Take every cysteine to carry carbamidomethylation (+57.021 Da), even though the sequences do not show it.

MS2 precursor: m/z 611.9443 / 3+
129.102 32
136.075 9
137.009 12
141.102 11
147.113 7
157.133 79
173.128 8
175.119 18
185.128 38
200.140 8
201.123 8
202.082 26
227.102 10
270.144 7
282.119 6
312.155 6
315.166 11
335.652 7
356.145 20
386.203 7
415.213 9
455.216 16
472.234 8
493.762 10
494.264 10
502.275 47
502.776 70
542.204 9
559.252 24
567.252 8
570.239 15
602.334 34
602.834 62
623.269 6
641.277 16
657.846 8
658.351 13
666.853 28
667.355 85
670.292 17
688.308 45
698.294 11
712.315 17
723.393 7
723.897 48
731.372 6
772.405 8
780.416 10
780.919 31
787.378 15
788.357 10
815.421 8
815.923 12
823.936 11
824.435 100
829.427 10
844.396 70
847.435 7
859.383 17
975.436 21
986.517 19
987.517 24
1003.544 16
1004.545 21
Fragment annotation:
y1 +K 147.113
y3 +HM 415.213
y4 +G 472.234
y6 +ES 688.308
y7 +V 787.378
y8 +G 844.396
y9 +M 975.436
b6 641.277
b7 +A 712.315
b8 +F 859.383
y1-H2O 129.102
y6-H2O 670.292
y6-H2O++ 335.652
b6-H2O 623.269
a2 141.102
a3 270.144
internal SGH 282.119
internal PQ[Deamidated]E 356.145
internal PQ[Deamidated]EV 455.216
internal PQ[Deamidated]EVD 570.239
Potential peptides:
#1 APQ[Deamidated]EVDAFMGVESGHMK	strong, 85%
#2 other	very weak, 15%
Chemical formula: C78H120N20O27S2; Theoretical neutral mass: 1832.8073 Da; Explained intensity: 26%; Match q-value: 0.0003; Measured neutral mass: 1832.811 Da; Stretches of unproven order: A1-D6, E12-S13, H15-M16

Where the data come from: Species in the dataset: Macaca mulatta and Rattus norvegicus. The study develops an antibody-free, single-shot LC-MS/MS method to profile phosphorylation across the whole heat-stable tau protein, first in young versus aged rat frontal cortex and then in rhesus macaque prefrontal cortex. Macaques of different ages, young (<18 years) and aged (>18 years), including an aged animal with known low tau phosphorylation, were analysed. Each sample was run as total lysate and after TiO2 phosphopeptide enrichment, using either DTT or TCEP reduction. Sample conditions: material: dorsolateral prefrontal cortex; time: 15.5 years of age; age group: young; extract: heat-stable fraction, total lysate (unenriched). The protein sample was treated with trypsin for digestion. Source instrument: Q Exactive.